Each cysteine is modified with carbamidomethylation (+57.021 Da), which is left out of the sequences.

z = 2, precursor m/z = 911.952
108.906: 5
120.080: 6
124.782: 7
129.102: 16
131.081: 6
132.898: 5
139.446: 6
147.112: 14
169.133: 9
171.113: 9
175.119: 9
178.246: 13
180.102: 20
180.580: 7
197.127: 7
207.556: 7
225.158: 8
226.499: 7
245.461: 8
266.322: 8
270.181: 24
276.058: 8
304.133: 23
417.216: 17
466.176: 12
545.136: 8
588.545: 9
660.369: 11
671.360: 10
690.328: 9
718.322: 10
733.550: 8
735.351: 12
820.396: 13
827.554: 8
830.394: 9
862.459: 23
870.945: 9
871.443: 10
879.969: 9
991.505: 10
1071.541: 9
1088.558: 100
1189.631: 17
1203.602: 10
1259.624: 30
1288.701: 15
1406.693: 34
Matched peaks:
  120.080 imm F
  129.102 y1-H2O
  147.112 y1
  171.113 b2
  270.181 b3
  304.133 internal GVM[Oxidation]
  417.216 b4
  466.176 internal M[Oxidation]FGN
  660.369 y7
  718.322 b7-NH3
  735.351 b7
  862.459 y9
  991.505 y10
  1071.541 y11-NH3
  1088.558 y11
  1259.624 y13
  1406.693 y14
Proposed sequence: IGVM[Oxidation]FGNPETTTGGNALK - confident, 99%
Modified residues: oxidation on M4
Theoretical neutral mass: 1821.8931 Da
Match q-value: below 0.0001
From protein: Protein RecA (recA, A0A1P8JJU7)

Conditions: Species sampled: Prevotella intermedia ATCC 25611 = DSM 20706. Recorded for this sample: strain: ATCC 25611; medium: brain-heart infusion and tryptic soy broth with hemin, vitamin K and cysteine; time: 24 h growth. The enzyme used for digestion was trypsin. Source instrument: Orbitrap Fusion Lumos.